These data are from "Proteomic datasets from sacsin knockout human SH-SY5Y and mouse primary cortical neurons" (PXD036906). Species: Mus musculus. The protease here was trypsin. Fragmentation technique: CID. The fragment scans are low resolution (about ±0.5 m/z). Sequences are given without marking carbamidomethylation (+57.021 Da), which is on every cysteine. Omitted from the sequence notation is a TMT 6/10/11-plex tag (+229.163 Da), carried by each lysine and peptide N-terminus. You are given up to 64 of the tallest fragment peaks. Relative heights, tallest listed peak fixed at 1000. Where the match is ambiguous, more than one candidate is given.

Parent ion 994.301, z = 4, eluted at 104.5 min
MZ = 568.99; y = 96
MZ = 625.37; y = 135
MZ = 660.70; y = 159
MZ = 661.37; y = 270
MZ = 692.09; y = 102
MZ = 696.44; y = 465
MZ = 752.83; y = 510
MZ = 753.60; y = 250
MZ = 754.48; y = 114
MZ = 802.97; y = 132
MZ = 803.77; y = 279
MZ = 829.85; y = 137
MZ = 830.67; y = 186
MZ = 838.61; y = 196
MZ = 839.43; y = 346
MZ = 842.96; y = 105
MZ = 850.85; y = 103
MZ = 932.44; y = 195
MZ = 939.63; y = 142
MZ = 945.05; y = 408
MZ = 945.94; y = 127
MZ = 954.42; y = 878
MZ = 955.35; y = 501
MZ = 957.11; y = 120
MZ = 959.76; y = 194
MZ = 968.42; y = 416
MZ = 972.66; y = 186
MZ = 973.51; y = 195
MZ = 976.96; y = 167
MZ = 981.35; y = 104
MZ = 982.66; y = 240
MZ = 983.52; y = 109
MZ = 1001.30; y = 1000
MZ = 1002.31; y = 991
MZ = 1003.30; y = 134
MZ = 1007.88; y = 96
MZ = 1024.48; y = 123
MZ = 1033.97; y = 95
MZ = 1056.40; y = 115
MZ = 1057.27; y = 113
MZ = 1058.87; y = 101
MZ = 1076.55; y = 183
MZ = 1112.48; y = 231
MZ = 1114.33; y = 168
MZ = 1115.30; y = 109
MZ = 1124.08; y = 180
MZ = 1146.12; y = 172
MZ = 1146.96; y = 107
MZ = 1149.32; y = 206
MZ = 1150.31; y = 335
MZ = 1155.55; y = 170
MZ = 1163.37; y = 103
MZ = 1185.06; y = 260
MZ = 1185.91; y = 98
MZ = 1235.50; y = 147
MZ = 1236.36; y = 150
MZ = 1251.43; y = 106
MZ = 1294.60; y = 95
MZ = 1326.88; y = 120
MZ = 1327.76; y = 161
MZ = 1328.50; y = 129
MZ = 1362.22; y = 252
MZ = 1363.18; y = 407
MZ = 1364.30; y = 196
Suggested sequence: NRLPIGQQLAAITAWDSSATNLTAHIPLVTPFATR
Certainty: 0.99
PTMs: only the fixed ones
Chemical formula: C176[13C]4H290N49[15N]O51
Backbone bonds with an ion: 13 of 34
From protein: Isoform 4 of GTPase-activating protein and VPS9 domain-containing protein 1 (Gapvd1, Q6PAR5-4)
Species: Mus musculus
Neutral mass: 3973.175 Da
Residues whose order the peaks leave open: N1-Q8, W15-S18, T20-T23, P27-R35
Assigned peaks:
1001.30: y9
1185.06: y22^2+
1327.76: y25^2+
1363.18: y26^2+
568.99: b8^2+
625.37: b9^2+
696.44: b11^2+
752.83: b12^2+
803.77: b13^2+
839.43: b14^2+
1076.55: b18^2+
1112.48: b19^2+
1326.88: b23^2+
1362.22: b24^2+
954.42: b25^3+